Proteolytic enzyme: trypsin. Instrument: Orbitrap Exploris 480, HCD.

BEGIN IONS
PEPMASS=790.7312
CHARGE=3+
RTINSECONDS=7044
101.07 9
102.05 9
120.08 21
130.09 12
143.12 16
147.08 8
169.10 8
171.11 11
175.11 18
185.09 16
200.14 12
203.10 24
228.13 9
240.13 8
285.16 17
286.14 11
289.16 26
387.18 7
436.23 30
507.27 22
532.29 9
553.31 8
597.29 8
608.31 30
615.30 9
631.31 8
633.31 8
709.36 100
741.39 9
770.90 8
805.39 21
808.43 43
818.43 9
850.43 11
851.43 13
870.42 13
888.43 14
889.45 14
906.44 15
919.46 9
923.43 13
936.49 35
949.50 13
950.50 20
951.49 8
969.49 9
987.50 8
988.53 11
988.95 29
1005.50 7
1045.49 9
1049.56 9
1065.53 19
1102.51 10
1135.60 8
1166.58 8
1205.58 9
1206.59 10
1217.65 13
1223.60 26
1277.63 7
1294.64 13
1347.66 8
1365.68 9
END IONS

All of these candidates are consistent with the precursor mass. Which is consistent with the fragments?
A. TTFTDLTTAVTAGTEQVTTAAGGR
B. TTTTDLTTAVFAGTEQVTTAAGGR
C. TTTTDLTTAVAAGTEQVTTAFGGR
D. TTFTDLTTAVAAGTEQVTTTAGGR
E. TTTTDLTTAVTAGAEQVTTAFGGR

It's C: TTTTDLTTAVAAGTEQVTTAFGGR. How many b and y ions match? 4 for A, 8 for B, 16 for C, 2 for D and 13 for E.

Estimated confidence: 0.99
Marked peaks: imm Q at 101.07, imm E at 102.05, imm F at 120.08, AV-CO internal at 143.12, AV internal at 171.11, a2 at 175.11, b2-H2O at 185.09, QV-CO internal at 200.14, b2 at 203.10, QV internal at 228.13, b3-H2O at 286.14, y3 at 289.16, b4-H2O at 387.18, y4 at 436.23, y5 at 507.27, y6 at 608.31, b6-H2O at 615.30, b6 at 633.31, y7 at 709.36, y8 at 808.43, b9-H2O at 888.43, b9 at 906.44, y9-NH3 at 919.46, y9 at 936.49, b10-H2O at 987.50, b10 at 1005.50, y10 at 1065.53, y11 at 1166.58, y12-H2O at 1205.58, y12-H2O iso1 at 1206.59, y12 at 1223.60, y13 at 1294.64, y14-H2O at 1347.66, y14 at 1365.68